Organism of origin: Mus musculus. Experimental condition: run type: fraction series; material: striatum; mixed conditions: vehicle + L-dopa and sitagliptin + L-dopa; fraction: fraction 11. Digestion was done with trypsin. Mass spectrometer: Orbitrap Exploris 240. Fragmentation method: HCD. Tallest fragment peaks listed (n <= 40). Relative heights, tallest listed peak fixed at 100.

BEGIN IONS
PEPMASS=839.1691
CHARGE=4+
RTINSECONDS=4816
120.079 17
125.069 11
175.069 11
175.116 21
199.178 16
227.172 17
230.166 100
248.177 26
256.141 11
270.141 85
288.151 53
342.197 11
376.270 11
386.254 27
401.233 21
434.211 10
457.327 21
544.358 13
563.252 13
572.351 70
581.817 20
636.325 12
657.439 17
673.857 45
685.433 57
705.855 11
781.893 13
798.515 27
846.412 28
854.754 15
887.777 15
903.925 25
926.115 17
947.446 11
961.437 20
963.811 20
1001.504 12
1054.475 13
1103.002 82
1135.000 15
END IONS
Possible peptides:
* SSILLDVK(tmt)PWDDETDM(ox)TK(tmt)LEEC(cam)VR [90%]
Modified residues: a TMT 6/10/11-plex tag on K8, oxidation on M16, a TMT 6/10/11-plex tag on K18 and carbamidomethylation on C22; Chemical formula: C139[13C]8H239N33[15N]2O49S2; Backbone bonds with an ion: 10 of 23; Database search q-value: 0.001; Observed mass: 3352.647 Da; Residues whose order the peaks leave open: D6-K8, P9-D15, M16-T17, K18-E20, C22-V23
Marked peaks:
175.069,b_2
175.116,y_1
230.166,whole tag
270.141,b_3-H2O
288.151,b_3
342.197,internal LLD
401.233,b_4
434.211,y_3
563.252,y_4
572.351,internal DVK(tmt)
581.817,y_7 2+
673.857,y_9-CH4SO 2+
685.433,internal LDVK(tmt)
705.855,y_9 2+
947.446,y_19 3+
1103.002,y_16-CH4SO 2+
1135.000,y_16 2+